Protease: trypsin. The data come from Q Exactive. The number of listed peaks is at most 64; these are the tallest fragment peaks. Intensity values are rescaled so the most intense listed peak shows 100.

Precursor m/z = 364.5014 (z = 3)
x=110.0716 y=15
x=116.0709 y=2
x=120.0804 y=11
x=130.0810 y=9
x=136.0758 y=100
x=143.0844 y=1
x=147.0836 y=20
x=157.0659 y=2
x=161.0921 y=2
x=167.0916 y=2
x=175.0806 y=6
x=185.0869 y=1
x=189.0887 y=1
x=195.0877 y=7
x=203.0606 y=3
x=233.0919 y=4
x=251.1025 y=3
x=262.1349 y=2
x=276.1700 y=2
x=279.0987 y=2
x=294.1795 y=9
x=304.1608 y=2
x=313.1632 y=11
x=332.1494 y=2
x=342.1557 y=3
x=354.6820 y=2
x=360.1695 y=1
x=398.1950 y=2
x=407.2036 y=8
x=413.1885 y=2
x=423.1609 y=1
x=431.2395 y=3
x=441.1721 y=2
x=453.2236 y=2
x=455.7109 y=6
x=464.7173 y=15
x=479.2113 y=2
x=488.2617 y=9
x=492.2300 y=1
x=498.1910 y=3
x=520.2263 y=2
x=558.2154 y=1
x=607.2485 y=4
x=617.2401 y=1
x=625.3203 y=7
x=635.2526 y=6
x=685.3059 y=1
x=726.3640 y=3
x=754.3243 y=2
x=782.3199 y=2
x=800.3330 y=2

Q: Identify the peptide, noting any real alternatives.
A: YDSTHGHFK
Chance of being right: 99%

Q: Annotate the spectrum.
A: 294.18: y2, 431.24: y3, 488.26: y4, 625.32: y5, 313.16: y5^2, 726.36: y6, 407.20: y7^2, 464.72: y8^2, 279.10: b2, 276.17: y2-H2O, 354.68: y6-H2O^2, 398.20: y7-H2O^2, 455.71: y8-H2O^2, 251.10: a2, 161.09: ST-CO internal, 167.09: HG-CO internal, 189.09: ST internal, 195.09: HG internal, 332.15: HGH internal, 342.16: GHF internal, 441.17: DSTH internal, 479.21: HGHF internal, 110.07: immonium H, 120.08: immonium F, 136.08: immonium Y

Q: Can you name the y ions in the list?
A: y2, y3, y4, y5, y6, y7 and y8.